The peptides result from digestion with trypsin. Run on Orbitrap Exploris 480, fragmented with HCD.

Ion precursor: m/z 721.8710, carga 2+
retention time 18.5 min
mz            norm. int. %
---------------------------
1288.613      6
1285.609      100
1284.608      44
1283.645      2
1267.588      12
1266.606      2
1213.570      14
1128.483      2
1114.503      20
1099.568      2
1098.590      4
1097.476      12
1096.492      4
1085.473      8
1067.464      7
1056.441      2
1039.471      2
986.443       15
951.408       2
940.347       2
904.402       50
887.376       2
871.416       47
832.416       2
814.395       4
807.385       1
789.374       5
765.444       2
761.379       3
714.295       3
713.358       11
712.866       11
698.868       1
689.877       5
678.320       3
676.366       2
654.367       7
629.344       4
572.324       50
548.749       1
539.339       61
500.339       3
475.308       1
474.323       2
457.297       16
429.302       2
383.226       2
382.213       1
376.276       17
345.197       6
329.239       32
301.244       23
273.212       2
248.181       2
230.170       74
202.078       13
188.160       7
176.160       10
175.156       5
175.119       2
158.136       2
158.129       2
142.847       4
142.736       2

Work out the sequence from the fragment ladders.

The 2+ precursor ion, m/z 721.8710, has neutral mass 1441.727 Da.

y series, C-terminal end first, starting from the mass of water plus a proton (19.018):
y1 376.276: +357.258 = K(+229.16)
y2 539.339: +163.063 = Y
y3 654.367: +115.028 = D
y4 814.395: +160.028 = C(+57.02)
y5 871.416: +57.021 = G
y6 986.443: +115.027 = D
y7 1114.503: +128.060 = Q
How far from the last y ion to MH+? 328.23 = V with the terminal +229.16

b ladder, starting at 1.007 for a proton, read from the N-terminus:
b1 329.239: +328.232 = V with the terminal +229.16
b2 457.297: +128.058 = Q
b3 572.324: +115.027 = D
b4 629.344: +57.020 = G
b5 789.374: +160.030 = C(+57.02)
b6 904.402: +115.028 = D
b7 1067.464: +163.062 = Y
Last b ion to MH+ minus water: 357.26 = K(+229.16)

Spectrum assigned to (+229.16)-VQDGC(+57.02)DYK(+229.16) (calc. 1441.728 Da).

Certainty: 0.99
Peak identities:
m/z 376.276: y1
m/z 539.339: y2
m/z 654.367: y3
m/z 814.395: y4
m/z 871.416: y5
m/z 986.443: y6
m/z 1114.503: y7
m/z 329.239: b1
m/z 457.297: b2
m/z 572.324: b3
m/z 629.344: b4
m/z 789.374: b5
m/z 904.402: b6
m/z 1067.464: b7
m/z 1096.492: y7-H2O
m/z 1097.476: y7-NH3
m/z 548.749: y7-H2O(2+)
m/z 887.376: b6-NH3
m/z 301.244: a1
m/z 429.302: a2
m/z 761.379: a5
m/z 1039.471: a7
m/z 712.866: parent-H2O(2+)
m/z 713.358: parent-NH3(2+)
m/z 230.170: cleaved tag